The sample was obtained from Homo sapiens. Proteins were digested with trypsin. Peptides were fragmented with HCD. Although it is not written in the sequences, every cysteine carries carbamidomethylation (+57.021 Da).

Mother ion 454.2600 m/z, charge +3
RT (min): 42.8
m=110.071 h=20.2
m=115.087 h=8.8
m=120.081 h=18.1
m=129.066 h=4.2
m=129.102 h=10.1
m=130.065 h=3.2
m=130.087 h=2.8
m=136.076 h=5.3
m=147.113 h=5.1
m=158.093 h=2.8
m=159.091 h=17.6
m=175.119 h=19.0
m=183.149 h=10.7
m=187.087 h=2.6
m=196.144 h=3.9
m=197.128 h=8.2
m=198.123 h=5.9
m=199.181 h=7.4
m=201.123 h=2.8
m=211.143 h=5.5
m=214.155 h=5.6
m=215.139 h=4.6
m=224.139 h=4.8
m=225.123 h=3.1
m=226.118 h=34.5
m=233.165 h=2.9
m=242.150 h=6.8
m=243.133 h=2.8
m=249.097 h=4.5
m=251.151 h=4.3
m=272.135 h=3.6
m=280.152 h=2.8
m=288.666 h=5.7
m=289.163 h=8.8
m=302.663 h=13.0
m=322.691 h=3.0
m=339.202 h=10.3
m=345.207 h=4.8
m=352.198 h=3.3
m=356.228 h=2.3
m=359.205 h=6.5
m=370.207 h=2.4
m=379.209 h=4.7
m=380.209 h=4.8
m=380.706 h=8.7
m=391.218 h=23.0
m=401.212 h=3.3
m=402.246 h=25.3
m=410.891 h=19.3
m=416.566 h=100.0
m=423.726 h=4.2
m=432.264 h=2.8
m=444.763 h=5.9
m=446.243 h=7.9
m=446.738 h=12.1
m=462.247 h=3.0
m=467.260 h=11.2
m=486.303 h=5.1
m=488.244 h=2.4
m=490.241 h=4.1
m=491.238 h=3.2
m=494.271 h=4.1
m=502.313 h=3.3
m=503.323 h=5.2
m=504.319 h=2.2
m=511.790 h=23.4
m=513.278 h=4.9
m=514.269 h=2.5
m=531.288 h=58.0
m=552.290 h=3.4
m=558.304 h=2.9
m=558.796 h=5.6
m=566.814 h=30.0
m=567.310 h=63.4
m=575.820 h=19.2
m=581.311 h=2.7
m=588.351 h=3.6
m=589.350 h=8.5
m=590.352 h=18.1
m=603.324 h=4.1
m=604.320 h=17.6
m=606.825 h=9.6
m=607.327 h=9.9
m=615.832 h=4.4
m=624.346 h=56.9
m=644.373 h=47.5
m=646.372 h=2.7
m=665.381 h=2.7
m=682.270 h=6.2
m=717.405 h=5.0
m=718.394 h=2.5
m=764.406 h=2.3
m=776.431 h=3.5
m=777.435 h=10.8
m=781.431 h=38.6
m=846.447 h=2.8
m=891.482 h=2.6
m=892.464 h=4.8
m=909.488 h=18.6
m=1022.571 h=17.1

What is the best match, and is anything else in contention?
LPQLQHLELNR
Certainty: firm, 99%

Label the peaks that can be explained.
m/z 110.071: Imm-H
m/z 158.093: y1-NH3
m/z 175.119: y1
m/z 183.149: a2
m/z 198.123: int. PQ-CO
m/z 211.143: b2
m/z 214.155: int. QL-CO
m/z 215.139: int. LE-CO
m/z 225.123: int. LE-H2O
m/z 226.118: int. PQ
m/z 242.150: int. QL
m/z 243.133: int. LE
m/z 251.151: int. HL
m/z 272.135: y2-NH3
m/z 289.163: y2
m/z 322.691: y5++
m/z 339.202: b3
m/z 359.205: b6++
m/z 370.207: int. QLQ
m/z 379.209: int. LQH
m/z 391.218: y6++
m/z 402.246: y3
m/z 416.566: y10+++
m/z 446.243: y7-H2O++
m/z 446.738: y7-NH3++
m/z 467.260: int. PQLQ
m/z 511.790: y8++
m/z 513.278: y4-H2O
m/z 531.288: y4
m/z 566.814: y9-H2O++
m/z 567.310: y9-NH3++
m/z 575.820: y9++
m/z 604.320: int. PQLQH
m/z 615.832: y10-NH3++
m/z 624.346: y10++
m/z 644.373: y5
m/z 717.405: b6
m/z 764.406: y6-NH3
m/z 781.431: y6
m/z 891.482: y7-H2O
m/z 892.464: y7-NH3
m/z 909.488: y7
m/z 1022.571: y8